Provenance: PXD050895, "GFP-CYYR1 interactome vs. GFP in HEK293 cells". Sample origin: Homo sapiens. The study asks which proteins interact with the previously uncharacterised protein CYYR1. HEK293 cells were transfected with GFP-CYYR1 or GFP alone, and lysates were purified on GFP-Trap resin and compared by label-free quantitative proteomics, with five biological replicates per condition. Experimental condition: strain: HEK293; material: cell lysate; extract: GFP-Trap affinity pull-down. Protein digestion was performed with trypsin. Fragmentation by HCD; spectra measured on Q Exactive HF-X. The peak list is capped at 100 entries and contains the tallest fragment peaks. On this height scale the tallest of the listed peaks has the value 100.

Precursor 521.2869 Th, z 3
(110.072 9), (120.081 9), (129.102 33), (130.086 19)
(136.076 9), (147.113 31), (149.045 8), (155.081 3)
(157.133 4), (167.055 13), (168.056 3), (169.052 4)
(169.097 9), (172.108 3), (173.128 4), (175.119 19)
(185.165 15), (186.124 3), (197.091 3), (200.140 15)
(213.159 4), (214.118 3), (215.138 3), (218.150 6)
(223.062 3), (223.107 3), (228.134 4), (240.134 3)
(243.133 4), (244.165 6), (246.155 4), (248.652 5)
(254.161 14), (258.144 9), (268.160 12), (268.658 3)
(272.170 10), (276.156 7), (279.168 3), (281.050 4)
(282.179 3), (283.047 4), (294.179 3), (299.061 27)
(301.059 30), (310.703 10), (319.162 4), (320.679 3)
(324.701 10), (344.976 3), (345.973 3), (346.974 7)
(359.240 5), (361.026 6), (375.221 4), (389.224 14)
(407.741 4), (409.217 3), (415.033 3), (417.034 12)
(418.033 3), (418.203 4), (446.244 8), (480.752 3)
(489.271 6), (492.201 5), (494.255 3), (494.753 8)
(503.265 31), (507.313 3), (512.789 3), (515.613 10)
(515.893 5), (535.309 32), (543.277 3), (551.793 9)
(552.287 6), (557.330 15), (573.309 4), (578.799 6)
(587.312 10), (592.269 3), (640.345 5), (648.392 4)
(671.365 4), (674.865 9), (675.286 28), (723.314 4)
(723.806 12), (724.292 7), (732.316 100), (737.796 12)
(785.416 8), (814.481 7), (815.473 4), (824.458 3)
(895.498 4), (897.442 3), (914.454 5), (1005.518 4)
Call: AIRGHLENNPALEK [almost certain]
Modifications: none; Error: +1.0 ppm; Explained intensity: 36%; Bonds covered: 9 of 13; Measured neutral mass: 1560.839 Da; Stretches of unproven order: A1-H5
What each peak is: 110.072 (H immonium), 129.102 (y_1-H2O), 130.086 (y_1-NH3), 147.113 (y_1), 157.133 (a_2), 258.144 (y_2-H2O), 268.160 (b_5^2), 276.156 (y_2), 279.168 (y_5^2), 282.179 (internal PAL), 324.701 (b_6^2), 389.224 (b_7^2), 446.244 (b_8^2), 494.255 (b_9-H2O^2), 494.753 (b_9-NH3^2), 503.265 (b_9^2), 507.313 (a_5), 515.613 (p-NH3^3), 535.309 (b_5), 543.277 (b_10-NH3^2), 551.793 (b_10^2), 557.330 (y_5), 578.799 (b_11-NH3^2), 587.312 (b_11^2), 648.392 (b_6), 671.365 (y_6), 785.416 (y_7), 897.442 (y_8-NH3), 914.454 (y_8), 1005.518 (b_9)